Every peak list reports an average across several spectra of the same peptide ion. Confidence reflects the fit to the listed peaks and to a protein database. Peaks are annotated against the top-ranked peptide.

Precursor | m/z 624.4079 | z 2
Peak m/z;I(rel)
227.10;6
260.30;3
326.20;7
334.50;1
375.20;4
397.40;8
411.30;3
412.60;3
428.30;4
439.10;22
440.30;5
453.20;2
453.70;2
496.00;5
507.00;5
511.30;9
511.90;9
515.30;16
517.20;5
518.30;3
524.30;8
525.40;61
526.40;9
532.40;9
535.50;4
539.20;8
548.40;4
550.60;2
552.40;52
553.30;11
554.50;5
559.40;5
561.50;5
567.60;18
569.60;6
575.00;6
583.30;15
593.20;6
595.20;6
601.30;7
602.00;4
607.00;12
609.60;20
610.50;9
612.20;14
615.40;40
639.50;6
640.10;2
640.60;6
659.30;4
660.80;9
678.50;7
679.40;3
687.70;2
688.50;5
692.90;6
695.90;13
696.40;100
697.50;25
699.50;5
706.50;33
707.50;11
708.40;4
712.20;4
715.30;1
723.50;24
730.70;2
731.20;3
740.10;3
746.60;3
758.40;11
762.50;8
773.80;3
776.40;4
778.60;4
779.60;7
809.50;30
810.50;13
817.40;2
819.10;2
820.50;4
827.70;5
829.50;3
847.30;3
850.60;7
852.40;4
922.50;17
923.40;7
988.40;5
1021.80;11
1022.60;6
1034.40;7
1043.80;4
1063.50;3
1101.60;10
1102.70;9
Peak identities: 260.30 -> y2 +LK, 428.30 -> y4 +PA, 525.40 -> y5 +P, 639.50 -> y6 +N, 696.40 -> y7 +G, 809.50 -> y8 +L, 922.50 -> y9 +I, 1021.80 -> y10 +V, 511.30 -> y10²⁺, 227.10 -> b2 +LL, 326.20 -> b3 +V, 439.10 -> b4 +I, 552.40 -> b5 +L, 609.60 -> b6 +G, 723.50 -> b7 +N, 820.50 -> b8 +P, 1101.60 -> b11 +PAL, 706.50 -> b7-NH3, 524.30 -> a5, 615.40 -> parent-H2O²⁺, 440.30 -> b4 13C, 526.40 -> y5 13C, 553.30 -> b5 13C, 610.50 -> b6 13C, 697.50 -> y7 13C, 707.50 -> b7-NH3 13C, 810.50 -> y8 13C, 923.40 -> y9 13C
Hits:
- LLVILGNPPALK (very high, 99%)
Modified residues: none | Elemental formula: C60H106N14O14 | Taxon: Escherichia coli | Residues whose order the peaks leave open: P9-A10

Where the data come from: Organism: Escherichia coli. Fragmentation = CID. Low-resolution MS/MS; allow 0.5 m/z on fragment masses.